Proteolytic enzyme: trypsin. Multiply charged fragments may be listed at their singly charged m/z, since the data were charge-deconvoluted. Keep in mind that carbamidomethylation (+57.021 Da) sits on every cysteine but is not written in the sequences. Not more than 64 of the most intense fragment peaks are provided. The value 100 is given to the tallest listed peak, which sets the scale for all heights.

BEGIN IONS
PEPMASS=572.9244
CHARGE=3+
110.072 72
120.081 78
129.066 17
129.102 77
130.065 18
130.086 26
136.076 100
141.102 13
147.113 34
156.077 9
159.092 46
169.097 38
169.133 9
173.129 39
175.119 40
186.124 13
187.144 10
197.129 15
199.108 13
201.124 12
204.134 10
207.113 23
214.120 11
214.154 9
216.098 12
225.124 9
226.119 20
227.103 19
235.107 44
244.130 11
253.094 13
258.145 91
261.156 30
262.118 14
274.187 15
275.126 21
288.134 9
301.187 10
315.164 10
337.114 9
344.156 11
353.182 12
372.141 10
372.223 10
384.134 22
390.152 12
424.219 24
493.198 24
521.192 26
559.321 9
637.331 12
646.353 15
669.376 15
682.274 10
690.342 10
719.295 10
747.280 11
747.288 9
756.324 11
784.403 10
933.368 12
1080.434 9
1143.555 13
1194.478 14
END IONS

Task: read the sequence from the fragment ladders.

The precursor's neutral mass is 1715.751 Da, given m/z 572.9244 and charge 3+.

y series | from C-terminus | start H2O + H+ (19.018):
y1 147.113: +128.095 = K
y2 261.156: +114.043 = N
y3 424.219: +163.063 = Y
y5 637.331: +213.112 = possibly G + R, or N + V
y6 784.403: +147.072 = F
Spacing between the final y ion and MH+: 932.36 = an unresolved gap

The b ions, taken from the N-terminus, build up from a proton (1.007):
b? 384.134: +383.127 = an unresolved gap
b? 521.192: +137.058 = H
b? 747.288: +226.096 = possibly E + P
b? 933.368: +186.080 = W
b? 1080.434: +147.066 = F
b? 1194.478: +114.044 = N

The complement of y 424.219 lies 99.07 from b 1194.478: V

Reading, N- to C-terminus: [383.127]H[226.096]WFNVYNK (unresolved stretches are given as masses).

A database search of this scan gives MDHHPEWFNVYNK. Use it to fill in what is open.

The gap of 383.127 is MDH, calculated 383.126.
The gap of 226.096 is PE, calculated 226.095.
Whole peptide: calculated 1715.751 Da, measured 1715.751.

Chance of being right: 99%
Identified fragments:
110.07  Imm-H
120.08  Imm-F
129.10  y1-H2O+
130.09  y1-NH3+
136.08  Imm-Y
147.11  y1+
159.09  Imm-W
244.13  y2-NH3+
261.16  y2+
384.13  b3+
390.15  int DHH
424.22  y3+
493.20  a4+
521.19  b4+
637.33  y5+
719.30  a6+
747.29  b6+
784.40  y6+
933.37  b7+
1080.43  b8+
1194.48  b9+